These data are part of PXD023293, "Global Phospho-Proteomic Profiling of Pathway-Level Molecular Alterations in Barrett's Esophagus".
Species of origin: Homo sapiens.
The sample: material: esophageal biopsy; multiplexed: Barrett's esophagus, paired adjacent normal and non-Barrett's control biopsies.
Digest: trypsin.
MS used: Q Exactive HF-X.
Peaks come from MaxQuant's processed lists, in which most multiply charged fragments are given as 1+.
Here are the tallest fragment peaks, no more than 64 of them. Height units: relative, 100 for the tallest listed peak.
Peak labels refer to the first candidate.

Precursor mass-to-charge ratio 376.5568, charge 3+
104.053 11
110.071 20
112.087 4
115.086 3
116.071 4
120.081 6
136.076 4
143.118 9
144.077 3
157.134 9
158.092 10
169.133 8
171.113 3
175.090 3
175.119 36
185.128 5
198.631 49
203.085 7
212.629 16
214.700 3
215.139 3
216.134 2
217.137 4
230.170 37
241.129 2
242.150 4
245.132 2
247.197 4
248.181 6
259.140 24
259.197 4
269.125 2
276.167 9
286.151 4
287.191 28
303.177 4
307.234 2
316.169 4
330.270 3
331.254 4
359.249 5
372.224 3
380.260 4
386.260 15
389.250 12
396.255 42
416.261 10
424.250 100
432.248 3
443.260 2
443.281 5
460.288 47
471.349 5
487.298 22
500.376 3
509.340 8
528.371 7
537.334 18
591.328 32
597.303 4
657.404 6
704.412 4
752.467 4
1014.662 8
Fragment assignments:
ion	m/z
y1 +R	175.119
y2 +T	276.167
y3 +I	389.250
y4 +A	460.288
y5 +M	591.328
y6 +L	704.412
b1 +(tmt)-G	287.191
b2 +H	424.250
b2²⁺	212.629
b3 +L	537.334
y1-NH3	158.092
y2-NH3	259.140
y3-NH3	372.224
y4-NH3	443.260
a1	259.197
a2	396.255
a3	509.340
int. AI-CO	157.134
int. MA-CO	175.090
int. AI	185.128
int. MA	203.085
int. IT	215.139
int. LM-CO	217.137
int. LM	245.132
int. LMA	316.169
imm(M)	104.053
imm(H)	110.071
imm(R-NH3)	112.087
cleaved tag	230.170
Matches: {"(tmt)-GHLMAITR": "confident"}
Chemical formula: C46[13C]4H87N14[15N]O12S
Calculated mass: 1126.6484 Da
Precursor error: +0.2 ppm
Matched intensity: 69%
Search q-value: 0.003
Taxon: Homo sapiens
Measured neutral mass: 1126.649 Da